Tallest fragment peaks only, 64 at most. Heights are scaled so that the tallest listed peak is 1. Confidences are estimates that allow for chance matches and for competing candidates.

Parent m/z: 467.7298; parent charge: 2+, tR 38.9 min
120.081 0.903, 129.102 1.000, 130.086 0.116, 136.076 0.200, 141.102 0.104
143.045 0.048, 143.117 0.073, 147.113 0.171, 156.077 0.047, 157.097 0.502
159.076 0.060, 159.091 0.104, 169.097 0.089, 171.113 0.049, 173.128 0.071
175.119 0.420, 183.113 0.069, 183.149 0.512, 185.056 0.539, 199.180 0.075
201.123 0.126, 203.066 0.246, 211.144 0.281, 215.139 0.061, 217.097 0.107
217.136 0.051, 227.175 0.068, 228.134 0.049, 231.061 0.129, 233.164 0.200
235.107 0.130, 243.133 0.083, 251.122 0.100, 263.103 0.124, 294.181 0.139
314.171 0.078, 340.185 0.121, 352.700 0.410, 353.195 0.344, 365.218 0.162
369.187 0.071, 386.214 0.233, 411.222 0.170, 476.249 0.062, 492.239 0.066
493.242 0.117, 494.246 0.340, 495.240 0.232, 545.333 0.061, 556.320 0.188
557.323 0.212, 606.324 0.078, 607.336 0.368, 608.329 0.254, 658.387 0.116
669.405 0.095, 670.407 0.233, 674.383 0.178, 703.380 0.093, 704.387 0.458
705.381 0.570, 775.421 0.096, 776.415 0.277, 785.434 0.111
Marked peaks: 120.081 (imm(F)), 129.102 (y1-H2O), 130.086 (y1-NH3), 147.113 (y1), 203.066 (a2), 231.061 (b2), 294.181 (y2), 314.171 (internal LEA), 340.185 (internal PLE), 352.700 (y6^2+), 365.218 (y3), 411.222 (internal PLEA), 476.249 (y4-H2O), 607.336 (y5), 704.387 (y6)
Interpretation: DDPLEAFK, probability 98%
Theoretical neutral mass: 933.4444 Da
Precursor mass error: +0.7 ppm
Matched intensity: 35%
Cleavages seen: 5 of 7
Protein match: Mitochondrial import inner membrane translocase subunit TIM50 (Timm50, Q9D880)
Protein positions: 305-312
Precursor neutral mass: 933.445 Da
Cleavage: one end was not made by the enzyme

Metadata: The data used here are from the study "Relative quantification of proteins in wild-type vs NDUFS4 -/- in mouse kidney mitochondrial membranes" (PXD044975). Sample source (organism): Mus musculus. Digestion enzyme: trypsin. Data were collected with HCD fragmentation on Q Exactive HF.